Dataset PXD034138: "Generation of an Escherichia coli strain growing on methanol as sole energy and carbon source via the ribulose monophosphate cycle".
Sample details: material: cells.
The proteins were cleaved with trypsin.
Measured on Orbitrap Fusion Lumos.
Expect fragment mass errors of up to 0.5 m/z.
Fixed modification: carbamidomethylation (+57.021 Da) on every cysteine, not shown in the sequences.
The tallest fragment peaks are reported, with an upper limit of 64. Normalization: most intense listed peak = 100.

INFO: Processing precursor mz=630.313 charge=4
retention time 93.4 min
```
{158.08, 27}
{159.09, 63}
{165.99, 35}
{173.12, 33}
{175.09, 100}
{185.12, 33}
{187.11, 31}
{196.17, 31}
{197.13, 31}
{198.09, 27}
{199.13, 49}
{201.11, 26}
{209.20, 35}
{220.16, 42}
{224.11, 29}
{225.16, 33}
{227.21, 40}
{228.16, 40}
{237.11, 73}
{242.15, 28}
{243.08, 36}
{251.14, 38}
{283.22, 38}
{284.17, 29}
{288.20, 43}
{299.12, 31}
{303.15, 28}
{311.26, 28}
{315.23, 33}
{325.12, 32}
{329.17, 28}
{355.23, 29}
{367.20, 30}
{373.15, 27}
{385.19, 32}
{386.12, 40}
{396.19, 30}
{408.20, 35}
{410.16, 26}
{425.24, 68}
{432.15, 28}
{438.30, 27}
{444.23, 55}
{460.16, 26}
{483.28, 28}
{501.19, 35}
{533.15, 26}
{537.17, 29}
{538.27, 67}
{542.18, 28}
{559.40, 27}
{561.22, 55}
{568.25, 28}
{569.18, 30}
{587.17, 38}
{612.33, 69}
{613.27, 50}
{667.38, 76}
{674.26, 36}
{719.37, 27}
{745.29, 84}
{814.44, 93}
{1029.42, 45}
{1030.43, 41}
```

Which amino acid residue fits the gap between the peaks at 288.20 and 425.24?
The gap comes to 137.04. The residue that fits is histidine (H), residue mass 137.06.

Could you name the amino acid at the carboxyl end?
R = arginine.

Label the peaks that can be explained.
158.08 [y1-NH3]; 159.09 [immonium W]; 175.09 [y1]; 209.20 [a2]; 237.11 [b2]; 288.20 [y2]; 410.16 [a4 or b7²⁺]; 425.24 [y3]; 438.30 [b4]; 460.16 [b8²⁺]; 538.27 [y4]; 569.18 [b16³⁺]; 667.38 [y5]; 745.29 [b14²⁺]; 814.44 [y6]; 1029.42 [y8 or b9-H2O]

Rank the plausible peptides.
VHNSGHWTQNGASISQFELHLR
Estimated probability: 99%

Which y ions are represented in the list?
y1, y2, y3, y4, y5 and y6.

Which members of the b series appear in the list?
b2, b4, b8, b14 and b16.

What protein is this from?
N5-carboxyaminoimidazole ribonucleotide synthase (purK, P09029), residues 243 to 264.

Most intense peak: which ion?
The peak at m/z 175.09 comes from y1, that is, the last residue (R), charge 1+.